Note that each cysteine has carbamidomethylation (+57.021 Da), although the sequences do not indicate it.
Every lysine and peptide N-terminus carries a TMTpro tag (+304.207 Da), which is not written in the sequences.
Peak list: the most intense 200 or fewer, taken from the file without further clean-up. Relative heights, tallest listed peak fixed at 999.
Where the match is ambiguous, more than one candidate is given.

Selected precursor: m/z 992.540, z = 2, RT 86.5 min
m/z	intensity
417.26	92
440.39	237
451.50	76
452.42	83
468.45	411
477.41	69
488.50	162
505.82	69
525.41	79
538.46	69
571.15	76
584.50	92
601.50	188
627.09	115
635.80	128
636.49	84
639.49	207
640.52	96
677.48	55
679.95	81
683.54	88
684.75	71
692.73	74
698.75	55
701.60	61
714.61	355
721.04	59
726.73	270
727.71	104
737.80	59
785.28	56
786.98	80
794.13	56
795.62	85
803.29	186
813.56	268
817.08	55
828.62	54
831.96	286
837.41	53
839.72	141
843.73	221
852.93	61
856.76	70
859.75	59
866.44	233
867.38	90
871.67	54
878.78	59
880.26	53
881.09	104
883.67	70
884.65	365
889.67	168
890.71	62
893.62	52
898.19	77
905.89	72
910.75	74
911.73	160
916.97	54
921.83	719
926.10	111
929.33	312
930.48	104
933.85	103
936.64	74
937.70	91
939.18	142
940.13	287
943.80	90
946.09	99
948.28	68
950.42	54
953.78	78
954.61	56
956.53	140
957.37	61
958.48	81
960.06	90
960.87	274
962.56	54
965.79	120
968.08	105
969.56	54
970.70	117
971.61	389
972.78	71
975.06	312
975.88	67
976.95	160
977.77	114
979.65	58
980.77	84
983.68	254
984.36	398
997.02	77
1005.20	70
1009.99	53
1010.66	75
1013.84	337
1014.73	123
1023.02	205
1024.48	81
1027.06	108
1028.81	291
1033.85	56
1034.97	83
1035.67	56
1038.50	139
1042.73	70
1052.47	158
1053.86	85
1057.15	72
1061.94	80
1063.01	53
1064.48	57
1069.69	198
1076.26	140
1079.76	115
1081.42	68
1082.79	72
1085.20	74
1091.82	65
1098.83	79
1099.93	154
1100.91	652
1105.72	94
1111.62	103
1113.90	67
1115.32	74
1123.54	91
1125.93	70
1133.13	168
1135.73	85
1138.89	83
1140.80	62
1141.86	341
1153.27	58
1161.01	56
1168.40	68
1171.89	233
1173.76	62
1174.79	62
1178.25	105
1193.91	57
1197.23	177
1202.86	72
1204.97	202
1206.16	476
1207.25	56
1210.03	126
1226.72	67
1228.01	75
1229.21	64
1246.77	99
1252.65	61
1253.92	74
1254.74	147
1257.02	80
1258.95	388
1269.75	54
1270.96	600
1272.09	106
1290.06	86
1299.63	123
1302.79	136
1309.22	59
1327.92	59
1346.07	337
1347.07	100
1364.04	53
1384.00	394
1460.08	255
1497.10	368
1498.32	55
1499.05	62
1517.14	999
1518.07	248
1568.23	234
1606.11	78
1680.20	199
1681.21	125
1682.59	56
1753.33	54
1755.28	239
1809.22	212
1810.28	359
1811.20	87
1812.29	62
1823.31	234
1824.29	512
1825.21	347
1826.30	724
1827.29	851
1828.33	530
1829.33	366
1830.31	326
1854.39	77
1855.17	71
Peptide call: YGNSSASGIEILAIER (confidence 99%)
Monoisotopic mass: 1983.0598 Da | Intensity explained: 35% | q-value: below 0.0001 | Protein match: TBC1 domain family member 23 (TBC1D23, Q9NUY8) | Residues: 658-673 | Neutral mass: 1983.065 Da | Residues the ladder does not order: I14-E15
Fragment annotation: 468.45: b1, 488.50: y4, 601.50: y5, 639.49: b3, 640.52: b3 13C, 698.75: a4, 714.61: y6, 726.73: b4, 727.71: b4 13C, 795.62: b5-H2O, 813.56: b5, 843.73: y7, 856.76: a6, 884.65: b6, 943.80: a7, 953.78: b7-H2O, 971.61: b7, 972.78: b7 13C, 983.68: parent-H2O++, 1010.66: b8-H2O, 1013.84: y9, 1014.73: y9 13C, 1028.81: b8, 1082.79: y10-H2O, 1100.91: y10, 1141.86: b9, 1171.89: y11, 1253.92: b10-NH3, 1258.95: y12, 1270.96: b10, 1272.09: b10 13C, 1327.92: y13-H2O, 1346.07: y13, 1347.07: y13 13C, 1384.00: b11, 1460.08: y14, 1497.10: b12, 1499.05: y15-H2O, 1517.14: y15, 1518.07: y15 13C, 1568.23: b13, 1810.28: b15, 1811.20: b15 13C

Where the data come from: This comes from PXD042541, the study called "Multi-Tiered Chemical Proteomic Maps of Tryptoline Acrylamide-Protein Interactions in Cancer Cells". The origin of the sample is Homo sapiens. The study maps protein targets of stereochemically defined, alkyne-tagged tryptoline acrylamide electrophiles (stereoprobes) in human cancer cells. It combines protein-directed and cysteine-directed activity-based protein profiling of compound-treated cells. Each run appears to combine several compound treatments in one multiplexed sample. Experimental condition: strain: Ramos; material: cells. Digestion of the proteins employed trypsin. Fragmented by CID. Fragment m/z values are accurate only to about 0.5.